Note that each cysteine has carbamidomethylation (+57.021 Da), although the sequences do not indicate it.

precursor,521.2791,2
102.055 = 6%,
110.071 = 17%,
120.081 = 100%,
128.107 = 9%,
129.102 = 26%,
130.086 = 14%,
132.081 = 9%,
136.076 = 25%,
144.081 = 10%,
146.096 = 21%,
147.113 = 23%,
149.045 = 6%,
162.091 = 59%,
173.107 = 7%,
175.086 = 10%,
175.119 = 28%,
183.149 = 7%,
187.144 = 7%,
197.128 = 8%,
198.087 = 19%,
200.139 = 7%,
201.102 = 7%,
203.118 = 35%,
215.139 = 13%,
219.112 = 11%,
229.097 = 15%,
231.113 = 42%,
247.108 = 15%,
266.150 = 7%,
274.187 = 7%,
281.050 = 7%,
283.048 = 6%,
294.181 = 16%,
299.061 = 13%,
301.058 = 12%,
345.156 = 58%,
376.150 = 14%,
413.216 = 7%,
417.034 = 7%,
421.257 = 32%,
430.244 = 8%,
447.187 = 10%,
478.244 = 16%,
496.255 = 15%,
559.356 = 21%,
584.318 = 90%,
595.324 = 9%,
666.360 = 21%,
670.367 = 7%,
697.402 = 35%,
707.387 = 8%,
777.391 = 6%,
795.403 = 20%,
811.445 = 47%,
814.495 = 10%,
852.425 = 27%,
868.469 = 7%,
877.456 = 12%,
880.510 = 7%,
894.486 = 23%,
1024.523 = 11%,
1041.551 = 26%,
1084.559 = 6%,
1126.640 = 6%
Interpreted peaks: 175.119 y1, 274.187 y2, 421.257 y3, 584.318 y4, 697.402 y5, 811.445 y6, 868.469 y7, 231.113 b2, 345.156 b3, 146.096 a1, 203.118 a2, 1041.551 precursor, 120.081 immonium F, 136.076 immonium Y
Sequence: (+26.02)-FGNIYFVR
Estimated confidence: weak
Observed mass: 1040.544 Da

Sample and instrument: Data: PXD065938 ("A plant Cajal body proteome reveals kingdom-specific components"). The material is from Nicotiana benthamiana. Recorded for this sample: material: leaf nuclear fractions and isolated Cajal bodies; extract: fluorescence-activated sorted nuclei and particles, crosslink reversed; method: label-free, Orbitrap Exploris 480, top20 HCD; pooled peak list. Protease for the digest: trypsin. Fragment peaks have been charge-reduced to 1+ wherever their charge could be determined.